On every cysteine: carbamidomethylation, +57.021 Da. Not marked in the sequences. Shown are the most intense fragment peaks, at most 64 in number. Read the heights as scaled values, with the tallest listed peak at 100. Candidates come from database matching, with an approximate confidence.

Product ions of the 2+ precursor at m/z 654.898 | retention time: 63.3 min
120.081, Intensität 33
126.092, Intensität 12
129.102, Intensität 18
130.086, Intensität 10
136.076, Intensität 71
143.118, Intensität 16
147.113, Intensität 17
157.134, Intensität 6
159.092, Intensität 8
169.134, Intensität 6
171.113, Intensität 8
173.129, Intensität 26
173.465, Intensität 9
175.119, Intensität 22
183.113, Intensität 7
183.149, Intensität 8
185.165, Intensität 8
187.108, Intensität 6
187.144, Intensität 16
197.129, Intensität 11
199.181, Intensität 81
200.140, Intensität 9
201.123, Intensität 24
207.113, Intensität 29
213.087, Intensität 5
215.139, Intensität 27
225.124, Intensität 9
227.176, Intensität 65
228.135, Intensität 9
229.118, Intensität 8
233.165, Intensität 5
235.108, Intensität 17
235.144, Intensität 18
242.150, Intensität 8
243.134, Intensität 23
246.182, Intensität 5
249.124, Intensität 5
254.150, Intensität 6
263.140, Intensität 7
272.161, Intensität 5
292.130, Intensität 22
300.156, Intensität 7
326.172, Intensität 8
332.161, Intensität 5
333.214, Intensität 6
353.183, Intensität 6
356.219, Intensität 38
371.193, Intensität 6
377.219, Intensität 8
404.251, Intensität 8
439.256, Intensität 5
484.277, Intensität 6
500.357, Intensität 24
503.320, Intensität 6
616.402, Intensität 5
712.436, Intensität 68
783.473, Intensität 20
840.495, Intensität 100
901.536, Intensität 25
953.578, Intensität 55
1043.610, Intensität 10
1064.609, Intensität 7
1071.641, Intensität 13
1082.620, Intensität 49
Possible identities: unknown
Precursor neutral mass: 1307.781 Da

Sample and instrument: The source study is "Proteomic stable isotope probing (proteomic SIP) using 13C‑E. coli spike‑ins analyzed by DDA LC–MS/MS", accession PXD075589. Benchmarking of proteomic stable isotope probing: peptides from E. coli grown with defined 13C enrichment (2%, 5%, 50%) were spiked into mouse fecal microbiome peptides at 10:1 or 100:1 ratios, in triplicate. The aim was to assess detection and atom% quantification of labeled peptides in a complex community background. Sample details: organism: mouse gut microbiome with Escherichia coli spike-in; material: feces peptides spiked with E. coli peptides; treatment: 13C-labeled E. coli peptide spike-in; dose: 2 atom% 13C. Protease: trypsin. Tandem mass spectra were obtained on Orbitrap Fusion by means of HCD fragmentation.